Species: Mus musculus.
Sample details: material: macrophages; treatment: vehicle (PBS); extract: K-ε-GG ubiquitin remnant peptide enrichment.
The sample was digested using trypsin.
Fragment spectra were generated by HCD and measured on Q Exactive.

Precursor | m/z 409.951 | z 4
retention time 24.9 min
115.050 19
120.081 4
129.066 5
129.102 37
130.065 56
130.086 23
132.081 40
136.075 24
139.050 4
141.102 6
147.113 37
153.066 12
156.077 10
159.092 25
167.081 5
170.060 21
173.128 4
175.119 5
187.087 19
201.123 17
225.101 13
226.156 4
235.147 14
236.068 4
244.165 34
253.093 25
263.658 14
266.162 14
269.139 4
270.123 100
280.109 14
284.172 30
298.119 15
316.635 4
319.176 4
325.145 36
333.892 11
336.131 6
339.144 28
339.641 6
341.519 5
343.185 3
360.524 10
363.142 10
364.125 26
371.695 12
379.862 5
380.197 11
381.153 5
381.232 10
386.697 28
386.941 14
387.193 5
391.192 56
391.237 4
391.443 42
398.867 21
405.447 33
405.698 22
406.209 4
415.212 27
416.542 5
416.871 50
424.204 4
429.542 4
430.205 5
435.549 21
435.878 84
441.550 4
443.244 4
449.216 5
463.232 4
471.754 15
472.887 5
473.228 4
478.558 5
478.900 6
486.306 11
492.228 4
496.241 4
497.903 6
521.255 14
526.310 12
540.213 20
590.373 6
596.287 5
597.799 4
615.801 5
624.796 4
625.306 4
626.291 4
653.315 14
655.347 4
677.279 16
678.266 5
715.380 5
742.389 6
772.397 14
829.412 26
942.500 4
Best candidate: QWQDHISSEK(gg)HK [99%]
Formula: C70H105N23O23
Cleavages seen: 10 of 11
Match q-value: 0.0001
Source protein: C3H1-type domain-containing protein (Zc3h7a, Q3UBH9)
Peak labels: 129.102 [y1-18]; 130.086 [y1-17]; 147.113 [y1]; 159.092 [immonium W]; 263.658 [y3^2]; 266.162 [y2-18]; 284.172 [y2]; 298.119 [b2-17]; 319.176 [y4-18^2]; 339.144 [b5-18^2]; 360.524 [y8^3]; 371.695 [y5^2]; 381.153 [internal QDH]; 398.867 [y9^3]; 405.447 [precursor-18^4]; 405.698 [precursor-17^4]; 406.209 [y6-18^2]; 415.212 [y6^2]; 441.550 [y10^3]; 471.754 [y7^2]; 526.310 [y3]; 597.799 [y9^2]; 653.315 [y10-17^2]; 655.347 [y4]; 677.279 [b5-18]; 678.266 [b5-17]; 742.389 [y5]; 829.412 [y6]; 942.500 [y7]